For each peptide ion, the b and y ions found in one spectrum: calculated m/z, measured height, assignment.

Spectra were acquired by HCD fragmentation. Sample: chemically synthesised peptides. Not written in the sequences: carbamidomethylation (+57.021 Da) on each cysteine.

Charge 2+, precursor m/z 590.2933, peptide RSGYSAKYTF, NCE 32
166.086 150 y1
267.134 430 y2
315.168 60 y5^2
375.698 30 b7^2
430.197 30 y3
457.230 500 b8^2
464.225 60 b4
507.754 380 b9^2
551.257 140 b5
558.292 30 y4
622.294 719 b6
750.389 999 b7
913.453 290 b8

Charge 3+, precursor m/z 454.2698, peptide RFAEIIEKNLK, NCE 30
147.113 180 y1
251.671 10 y4^2
252.632 20 b4^2
260.197 30 y2
304.177 30 b2
316.192 20 y5^2
372.734 140 y6^2
374.240 130 y3
375.214 180 b3
429.276 60 y7^2
494.285 20 b8^2
502.335 180 y4
504.257 999 b4
551.306 100 b9^2
607.848 40 b10^2
617.341 639 b5
631.377 470 y5
730.425 90 b6
744.461 220 y6
857.545 10 y7
859.467 60 b7
987.562 20 b8

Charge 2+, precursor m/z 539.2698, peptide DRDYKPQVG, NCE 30
175.108 113 y2
272.135 84 b2
303.166 70 y3
387.162 225 b3
388.190 127 b6^2
400.219 633 y4
452.220 352 b7^2
481.756 774 y8^2
501.754 999 b8^2
550.226 310 b4
678.321 999 b5
691.377 98 y6
775.373 70 b6
806.404 84 y7
903.432 113 b7